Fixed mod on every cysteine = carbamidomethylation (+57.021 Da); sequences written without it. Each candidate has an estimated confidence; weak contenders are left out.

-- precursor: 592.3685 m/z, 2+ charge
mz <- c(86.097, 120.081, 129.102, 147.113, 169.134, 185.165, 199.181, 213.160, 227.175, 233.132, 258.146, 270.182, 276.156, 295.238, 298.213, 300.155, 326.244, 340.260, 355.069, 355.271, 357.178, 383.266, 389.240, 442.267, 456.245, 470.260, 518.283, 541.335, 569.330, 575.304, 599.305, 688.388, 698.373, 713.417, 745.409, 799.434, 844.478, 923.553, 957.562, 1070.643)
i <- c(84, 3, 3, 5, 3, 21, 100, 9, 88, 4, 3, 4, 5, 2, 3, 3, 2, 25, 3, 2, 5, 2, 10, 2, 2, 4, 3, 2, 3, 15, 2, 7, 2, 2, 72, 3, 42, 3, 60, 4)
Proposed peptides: {"LILVGLGEIEK": 0.99}
Molecular formula: C55H98N12O16 | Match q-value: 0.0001 | Order not shown by the fragments: none
Assigned peaks:
* 147.113 = y1 +K
* 276.156 = y2 +E
* 389.240 = y3 +I
* 518.283 = y4 +E
* 575.304 = y5 +G
* 688.388 = y6 +L
* 745.409 = y7 +G
* 844.478 = y8 +V
* 957.562 = y9 +L
* 1070.643 = y10 +I
* 227.175 = b2 +LI
* 340.260 = b3 +L
* 129.102 = y1-H2O
* 258.146 = y2-H2O
* 199.181 = a2
* 185.165 = int. LV-CO
* 213.160 = int. LV
* 270.182 = int. LVG
* 300.155 = int. LGE
* 326.244 = int. ILV
* 357.178 = int. GLGE
* 383.266 = int. ILVG
* 86.097 = imm. L/I

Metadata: Sample from Synechocystis sp. PCC 6803 substr. GT-I. Recorded for this sample: strain: PCC 6803 substrain GT-I; material: cells; medium: BG-11; setting: turbidostat photobioreactor, artificial day-night light regime, 7% CO2. The proteins underwent trypsin digestion. Peptides were fragmented with HCD and the spectra were recorded on Q Exactive HF.